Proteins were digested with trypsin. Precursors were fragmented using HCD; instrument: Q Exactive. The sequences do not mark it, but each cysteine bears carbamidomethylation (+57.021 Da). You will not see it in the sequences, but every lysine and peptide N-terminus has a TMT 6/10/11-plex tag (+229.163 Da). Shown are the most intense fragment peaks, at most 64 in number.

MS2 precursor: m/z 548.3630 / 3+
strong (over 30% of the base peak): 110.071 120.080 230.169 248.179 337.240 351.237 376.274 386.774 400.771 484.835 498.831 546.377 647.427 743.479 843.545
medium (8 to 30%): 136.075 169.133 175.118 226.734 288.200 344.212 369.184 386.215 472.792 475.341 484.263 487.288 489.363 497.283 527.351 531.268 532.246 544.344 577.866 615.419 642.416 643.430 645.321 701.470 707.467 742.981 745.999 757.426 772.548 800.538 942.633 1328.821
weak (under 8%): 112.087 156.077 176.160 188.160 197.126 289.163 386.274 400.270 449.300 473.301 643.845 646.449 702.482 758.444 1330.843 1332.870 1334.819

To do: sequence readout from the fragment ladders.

Precursor (3+) at m/z 548.3630: neutral mass 1642.067 Da.

y ions, from the C-terminus, starting at water plus a proton (19.018):
y1 376.274: +357.256 = K(+229.16)
y2 489.363: +113.089 = L/I
y3 546.377: +57.014 = G
y4 647.427: +101.050 = T
y6 843.545: +196.118 = a gap that fits P + V (order open)
Intact peptide (MH+) less the final y ion: 799.53 = residues left unassigned

Reading the b ions from the N-terminus, with a proton (1.007) as the start:
b1 344.212: +343.205 = N with the terminal +229.16
b2 701.470: +357.258 = K(+229.16)
b3 800.538: +99.068 = V

Putting the steps together: NKV[196.118 Da]TGLK. This is not a full sequence. L = Leu or Ile.

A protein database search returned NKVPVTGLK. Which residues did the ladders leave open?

196.118 = PV (calculated 196.121)
Total: 1642.075 Da calculated, 1642.067 Da from the precursor.

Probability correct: 0.99
Ion assignments:
- b3++, 400.771
- tag ion, 230.169
- y6, 843.545
- b2++, 351.237
- y1, 376.274
- y4, 647.427
- b5++, 498.831
- y3, 546.377
- b3, 800.538
- b2, 701.470
- b7++, 577.866
- b1, 344.212
- a3, 772.548
- y2, 489.363
- b4++, 449.300
- b2 isotope, 702.482